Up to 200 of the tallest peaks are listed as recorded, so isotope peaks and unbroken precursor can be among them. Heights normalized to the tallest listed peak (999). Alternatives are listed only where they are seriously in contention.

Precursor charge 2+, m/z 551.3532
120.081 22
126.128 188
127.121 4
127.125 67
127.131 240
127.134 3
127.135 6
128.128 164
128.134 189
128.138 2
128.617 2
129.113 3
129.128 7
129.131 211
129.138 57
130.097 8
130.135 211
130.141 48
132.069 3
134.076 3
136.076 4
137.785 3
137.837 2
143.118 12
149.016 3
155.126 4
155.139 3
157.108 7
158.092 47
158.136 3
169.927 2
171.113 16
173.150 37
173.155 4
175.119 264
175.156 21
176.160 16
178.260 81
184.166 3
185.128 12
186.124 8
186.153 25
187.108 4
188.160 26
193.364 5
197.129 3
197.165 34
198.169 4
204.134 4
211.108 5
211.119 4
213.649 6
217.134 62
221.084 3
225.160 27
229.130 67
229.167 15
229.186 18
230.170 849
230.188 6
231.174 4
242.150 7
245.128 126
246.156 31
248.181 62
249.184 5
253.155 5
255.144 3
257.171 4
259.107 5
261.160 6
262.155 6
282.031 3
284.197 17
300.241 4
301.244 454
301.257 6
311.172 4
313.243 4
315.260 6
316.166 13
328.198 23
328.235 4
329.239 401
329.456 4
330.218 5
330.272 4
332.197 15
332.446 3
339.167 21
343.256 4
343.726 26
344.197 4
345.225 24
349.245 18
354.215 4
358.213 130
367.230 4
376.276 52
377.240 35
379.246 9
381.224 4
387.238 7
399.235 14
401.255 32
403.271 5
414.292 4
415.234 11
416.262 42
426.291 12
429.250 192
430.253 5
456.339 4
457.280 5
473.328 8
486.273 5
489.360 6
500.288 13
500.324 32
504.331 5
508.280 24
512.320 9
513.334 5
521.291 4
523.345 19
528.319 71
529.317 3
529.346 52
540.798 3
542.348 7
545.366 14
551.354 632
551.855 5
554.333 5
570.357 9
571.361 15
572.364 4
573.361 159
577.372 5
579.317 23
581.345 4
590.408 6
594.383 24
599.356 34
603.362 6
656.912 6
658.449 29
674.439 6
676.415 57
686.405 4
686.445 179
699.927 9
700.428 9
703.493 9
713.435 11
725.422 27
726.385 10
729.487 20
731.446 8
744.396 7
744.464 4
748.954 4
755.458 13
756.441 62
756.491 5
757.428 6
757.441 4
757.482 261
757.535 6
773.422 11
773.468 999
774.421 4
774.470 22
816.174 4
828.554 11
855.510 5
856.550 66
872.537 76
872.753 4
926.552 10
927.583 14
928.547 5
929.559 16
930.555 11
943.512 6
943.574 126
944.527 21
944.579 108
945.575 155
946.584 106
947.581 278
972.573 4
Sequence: [TMT6plex]-VPFLAVAR - 99%
Mods: a TMT 6/10/11-plex tag on the N-terminus; Chemical formula: C50[13C]4H89N12[15N]O11; Calculated mass: 1100.6909 Da; Explained intensity: 77%; Bonds covered: 7 of 7; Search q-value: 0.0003; Neutral mass: 1100.692 Da
Annotated peaks: 120.081 = Imm-F | 126.128 = reporter | 127.121 = reporter | 127.125 = reporter | 127.131 = reporter | 127.134 = reporter | 127.135 = reporter | 128.128 = reporter | 128.134 = reporter | 128.138 = reporter | 129.113 = Imm-R | 129.128 = reporter | 129.131 = reporter | 129.138 = reporter | 130.135 = reporter | 130.141 = reporter | 143.118 = int. AV-28 | 157.108 = y1-18 | 158.092 = y1-17 | 171.113 = int. AV | 175.119 = y1 | 185.128 = int. LA | 217.134 = int. PF-28 | 229.130 = y2-17 | 230.170 = tag ion | 231.174 = tag ion 13C | 242.150 = int. AVA | 245.128 = int. PF | 246.156 = y2 | 261.160 = int. FL | 284.197 = int. LAV | 301.244 = a1 | 328.198 = y3-17 | 329.239 = b1 | 332.197 = int. FLA | 345.225 = y3 | 358.213 = int. PFL | 387.238 = y7^2 | 399.235 = y4-17 | 416.262 = y4 | 426.291 = b2 | 429.250 = int. PFLA | 430.253 = int. PFLA 13C | 512.320 = y5-17 | 528.319 = int. PFLAV | 529.317 = int. PFLAV 13C | 529.346 = y5 | 542.348 = p-18^2 | 545.366 = a3 | 551.354 = p^2 | 551.855 = p^2 13C | 573.361 = b3 | 599.356 = int. PFLAVA | 658.449 = a4 | 676.415 = y6 | 686.445 = b4 | 729.487 = a5 | 756.441 = y7-17 | 757.441 = y7-17 13C | 757.482 = b5 | 773.468 = y7 | 774.470 = y7 13C | 828.554 = a6 | 856.550 = b6 | 927.583 = b7

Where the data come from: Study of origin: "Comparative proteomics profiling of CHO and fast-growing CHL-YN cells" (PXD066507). Sampled organism(s): Cricetulus griseus. Conditions of this sample: tmt channels: CHO-K1-IgG cells, CHL-YN-IgG cells, lung tissue (triplicates); fraction: 23. The proteins had been digested by trypsin. The instrument in this experiment was Orbitrap Fusion Lumos; ions were fragmented by HCD.